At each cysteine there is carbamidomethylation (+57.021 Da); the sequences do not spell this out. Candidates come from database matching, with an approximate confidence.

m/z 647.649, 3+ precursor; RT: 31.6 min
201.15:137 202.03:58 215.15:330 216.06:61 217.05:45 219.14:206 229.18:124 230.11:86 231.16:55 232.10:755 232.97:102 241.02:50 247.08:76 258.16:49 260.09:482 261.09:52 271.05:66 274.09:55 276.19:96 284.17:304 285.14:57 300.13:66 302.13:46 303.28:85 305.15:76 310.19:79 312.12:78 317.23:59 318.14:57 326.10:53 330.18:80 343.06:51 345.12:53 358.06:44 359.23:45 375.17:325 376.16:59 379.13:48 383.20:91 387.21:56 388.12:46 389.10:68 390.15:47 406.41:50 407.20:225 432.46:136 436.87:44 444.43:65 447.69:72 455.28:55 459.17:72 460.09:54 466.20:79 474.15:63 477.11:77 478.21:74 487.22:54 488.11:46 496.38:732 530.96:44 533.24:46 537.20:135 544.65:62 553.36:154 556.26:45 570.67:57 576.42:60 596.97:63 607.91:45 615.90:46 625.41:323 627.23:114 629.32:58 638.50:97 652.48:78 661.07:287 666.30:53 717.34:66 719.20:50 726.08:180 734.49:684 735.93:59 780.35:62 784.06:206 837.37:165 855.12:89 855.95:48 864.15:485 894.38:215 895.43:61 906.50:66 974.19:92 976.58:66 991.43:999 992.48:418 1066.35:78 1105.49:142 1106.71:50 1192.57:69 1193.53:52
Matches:
1. TICVFAGSNPGGNEAYKR	99%
PTMs: only the fixed ones | Formula: C83H129N25O27S | Theoretical neutral mass: 1939.9210 Da | Matched intensity: 49% | Bond coverage: 15 of 17 | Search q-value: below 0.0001
Peak identities:
215.15 → b2
303.28 → y2
375.17 → b3
376.16 → b3+i
466.20 → y3
474.15 → b4
496.38 → y9^2
537.20 → y4
553.36 → y10^2
625.41 → y12^2
638.50 → b13^2
661.07 → y13^2
666.30 → y5
734.49 → y14^2
780.35 → y6
784.06 → y15^2
837.37 → y7
864.15 → y16^2
894.38 → y8
895.43 → y8+i
991.43 → y9
992.48 → y9+i
1105.49 → y10
1192.57 → y11
1193.53 → y11+i

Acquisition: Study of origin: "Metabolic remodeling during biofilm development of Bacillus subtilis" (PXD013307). Sample origin: Bacillus subtilis subsp. subtilis NCIB 3610 = ATCC 6051 = DSM 10. Sample details: strain: NCIB 3610; material: pellicle biofilm cells; time: 28 h. The digestion used trypsin. The peptide ions were fragmented by HCD. MS2 resolution: low (0.5 m/z tolerance).